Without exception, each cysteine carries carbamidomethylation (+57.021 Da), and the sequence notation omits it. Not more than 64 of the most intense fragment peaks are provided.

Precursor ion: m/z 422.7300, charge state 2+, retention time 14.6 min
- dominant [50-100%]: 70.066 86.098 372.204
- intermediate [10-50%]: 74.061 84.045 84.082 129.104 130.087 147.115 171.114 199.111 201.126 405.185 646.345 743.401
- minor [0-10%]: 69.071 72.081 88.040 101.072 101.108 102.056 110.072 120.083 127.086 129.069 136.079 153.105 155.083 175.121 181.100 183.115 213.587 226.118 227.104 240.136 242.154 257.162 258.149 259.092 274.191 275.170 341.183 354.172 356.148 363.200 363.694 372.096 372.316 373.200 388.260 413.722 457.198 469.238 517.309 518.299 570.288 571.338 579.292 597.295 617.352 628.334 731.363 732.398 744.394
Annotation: 70.066 imm P | 74.061 a1 | 84.045 imm E-H2O | 84.082 imm K-NH3 | 86.098 imm L/I | 101.072 imm Q | 101.108 imm K | 102.056 imm E | 129.104 y1-H2O | 130.087 y1-NH3 | 147.115 y1 | 171.114 a2 | 181.100 b2-H2O | 199.111 b2 | 227.104 internal-PE | 242.154 internal-LQ | 257.162 y2-H2O | 258.149 y2-NH3 | 356.148 internal-PEE | 363.200 y6-H2O^2+ | 363.694 y6-NH3^2+ | 372.204 y6^2+ | 388.260 y3 | 413.722 precursor-H2O^2+ | 457.198 b4 | 469.238 internal-PEEL | 517.309 y4 | 570.288 b5 | 597.295 internal-PEELQ | 628.334 y5-H2O | 646.345 y5 | 743.401 y6
Assignment: TPEELQK 99%
PTMs: none
Precursor mass error: +13.8 ppm
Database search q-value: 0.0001
Precursor neutral mass: 843.445 Da
Stretches of unproven order: none

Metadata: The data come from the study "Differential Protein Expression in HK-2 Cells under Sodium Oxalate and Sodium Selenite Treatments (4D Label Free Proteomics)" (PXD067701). Organism of origin: Homo sapiens. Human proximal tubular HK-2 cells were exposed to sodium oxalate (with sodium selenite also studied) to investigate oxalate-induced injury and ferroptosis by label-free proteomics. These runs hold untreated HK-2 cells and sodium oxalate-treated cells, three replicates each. Protein digestion was performed with trypsin. Instrument: Q Exactive; fragmentation: HCD.